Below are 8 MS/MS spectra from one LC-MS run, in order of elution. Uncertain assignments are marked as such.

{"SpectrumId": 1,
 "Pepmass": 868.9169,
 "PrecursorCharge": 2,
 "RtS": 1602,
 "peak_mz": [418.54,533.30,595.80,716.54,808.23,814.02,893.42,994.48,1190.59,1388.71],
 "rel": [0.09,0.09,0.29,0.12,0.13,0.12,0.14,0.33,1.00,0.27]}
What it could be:
  SSSSPTPVTDSSADSLAK [0.90]
Monoisotopic mass: 1735.8112 Da | Mass error: +4.6 ppm | Backbone bonds with an ion: 5 of 17 | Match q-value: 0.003 | Termini: one end was not made by the enzyme
Labelled peaks: 533.30 = y5, 893.42 = y9, 994.48 = y10, 1190.59 = y12, 595.80 = y12^2, 1388.71 = y14

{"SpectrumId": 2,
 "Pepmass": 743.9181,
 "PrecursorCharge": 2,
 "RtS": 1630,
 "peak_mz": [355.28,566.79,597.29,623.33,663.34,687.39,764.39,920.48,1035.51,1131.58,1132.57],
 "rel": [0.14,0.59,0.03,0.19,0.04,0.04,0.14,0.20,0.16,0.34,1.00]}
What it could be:
  LKLPN[+0.9840]GVTTSAQTR [0.90]
Monoisotopic mass: 1485.8151 Da | Mass error: +4.4 ppm | Backbone bonds with an ion: 6 of 13 | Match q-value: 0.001
Labelled peaks: 663.34 = y6, 764.39 = y7, 920.48 = y9, 1035.51 = y10, 1132.57 = y11, 566.79 = y11^2, 623.33 = y12^2

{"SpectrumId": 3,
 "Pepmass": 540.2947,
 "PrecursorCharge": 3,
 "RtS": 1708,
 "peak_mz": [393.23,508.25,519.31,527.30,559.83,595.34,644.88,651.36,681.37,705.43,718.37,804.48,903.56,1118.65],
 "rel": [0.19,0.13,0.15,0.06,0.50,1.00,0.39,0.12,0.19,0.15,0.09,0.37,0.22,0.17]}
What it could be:
  EAEVASQVVKLDTTK isolated at M+1 [0.90]
Monoisotopic mass: 1616.8621 Da | Backbone bonds with an ion: 6 of 14 | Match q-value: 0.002
Labelled peaks: 705.43 = y6, 804.48 = y7, 903.56 = y8, 1118.65 = y10, 559.83 = y10^2, 595.34 = y11^2, 644.88 = y12^2

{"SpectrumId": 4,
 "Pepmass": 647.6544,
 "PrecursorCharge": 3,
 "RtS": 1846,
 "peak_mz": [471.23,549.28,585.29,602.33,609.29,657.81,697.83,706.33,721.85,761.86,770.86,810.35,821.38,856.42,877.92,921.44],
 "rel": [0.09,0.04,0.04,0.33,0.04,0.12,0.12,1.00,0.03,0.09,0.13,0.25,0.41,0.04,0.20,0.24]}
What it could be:
  VSLTEPPEEEIDPC[+57.0215]R[+14.0157]R [0.75]
  VSLTEPPEEEIDPC[+57.0215]RR[+14.0157] [0.05]
  none of these [0.20]
The doubt is over which residue is modified.
Labelled peaks for the first candidate: 602.33 = y4, 609.29 = y9^2, 657.81 = y10^2, 706.33 = y11^2, 770.86 = y12^2, 821.38 = y13^2, 877.92 = y14^2, 921.44 = y15^2, 585.29 = y4-17, 471.23 = y7-18^2, 697.83 = y11-17^2, 761.86 = y12-18^2

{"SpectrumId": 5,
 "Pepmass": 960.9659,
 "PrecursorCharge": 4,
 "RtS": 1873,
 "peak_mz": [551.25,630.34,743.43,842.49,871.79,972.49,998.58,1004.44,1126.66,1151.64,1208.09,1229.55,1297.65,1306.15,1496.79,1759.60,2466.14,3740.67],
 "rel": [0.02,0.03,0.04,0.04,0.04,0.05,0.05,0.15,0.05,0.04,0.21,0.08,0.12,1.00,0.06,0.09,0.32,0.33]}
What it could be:
  ASDAKNDSTNPQPVGADDITSDGDKVDQGVVLAQQQR isolated at M+1 [0.90]
Monoisotopic mass: 3838.8205 Da | Backbone bonds with an ion: 10 of 36 | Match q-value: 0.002
Labelled peaks: 630.34 = y5, 743.43 = y6, 842.49 = y7, 998.58 = y9, 1126.66 = y10, 972.49 = y18^2, 1208.09 = y23^2, 1306.15 = y25^2, 1004.44 = b10, 551.25 = b11^2, 1229.55 = b12, 1297.65 = y25-17^2

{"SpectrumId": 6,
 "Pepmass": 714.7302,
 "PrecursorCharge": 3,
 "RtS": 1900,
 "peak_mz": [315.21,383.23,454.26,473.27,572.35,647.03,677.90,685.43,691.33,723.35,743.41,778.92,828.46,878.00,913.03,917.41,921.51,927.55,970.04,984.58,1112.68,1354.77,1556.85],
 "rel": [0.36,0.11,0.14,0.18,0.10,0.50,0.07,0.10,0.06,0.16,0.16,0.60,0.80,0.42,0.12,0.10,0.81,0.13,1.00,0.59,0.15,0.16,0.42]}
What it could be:
  TTPSVVAMNQKGELLVGTPAK isolated at M+1 [0.99]
Monoisotopic mass: 2140.1562 Da | Backbone bonds with an ion: 13 of 20 | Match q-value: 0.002
Labelled peaks: 473.27 = y5, 572.35 = y6, 685.43 = y7, 927.55 = y9, 984.58 = y10, 1112.68 = y11, 1354.77 = y13, 677.90 = y13^2, 743.41 = y14^2, 1556.85 = y15, 778.92 = y15^2, 828.46 = y16^2, 878.00 = y17^2, 921.51 = y18^2, 970.04 = y19^2, 647.03 = y19^3, 383.23 = int(PSVV)

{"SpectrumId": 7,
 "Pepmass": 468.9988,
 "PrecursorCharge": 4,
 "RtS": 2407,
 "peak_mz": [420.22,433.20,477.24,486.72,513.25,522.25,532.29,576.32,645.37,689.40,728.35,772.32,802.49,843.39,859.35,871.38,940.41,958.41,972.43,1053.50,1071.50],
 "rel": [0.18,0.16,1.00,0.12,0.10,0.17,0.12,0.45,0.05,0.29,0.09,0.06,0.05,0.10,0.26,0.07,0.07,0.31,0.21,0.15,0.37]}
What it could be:
  LSFKDIDEVILVGGSTR, carrying an aluminium ion in place of three protons (+23.958 Da) at an undetermined site [0.90]
Labelled peaks: 420.22 = y4, 477.24 = y5, 576.32 = y6, 689.40 = y7, 802.49 = y8, 728.35 = b6, 843.39 = b7, 972.43 = b8, 486.72 = b8^2, 1071.50 = b9, 1053.50 = b9-18

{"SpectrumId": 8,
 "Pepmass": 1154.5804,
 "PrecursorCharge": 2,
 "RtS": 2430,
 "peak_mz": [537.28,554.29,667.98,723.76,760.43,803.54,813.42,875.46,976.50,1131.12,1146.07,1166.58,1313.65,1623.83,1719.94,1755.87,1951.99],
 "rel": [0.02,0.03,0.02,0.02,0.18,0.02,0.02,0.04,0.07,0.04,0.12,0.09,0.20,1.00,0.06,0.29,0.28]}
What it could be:
  QTGAPVMPNVFSGFN[+0.9840]GVTASVAR [0.90]
Monoisotopic mass: 2307.1318 Da | Mass error: +6.3 ppm | Backbone bonds with an ion: 6 of 22 | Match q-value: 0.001
Labelled peaks: 760.43 = y8, 875.46 = y9, 1166.58 = y12, 1313.65 = y13, 1623.83 = y16, 554.29 = b6, 1146.07 = parent-17^2

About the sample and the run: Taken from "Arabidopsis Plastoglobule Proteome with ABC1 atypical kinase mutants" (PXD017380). Source species: Arabidopsis thaliana. Experimental condition: strain: Col-0; time: 2.5 weeks growth; medium: soil, 16 hour photoperiod. Proteolysis was carried out with trypsin. These spectra were measured on Q Exactive.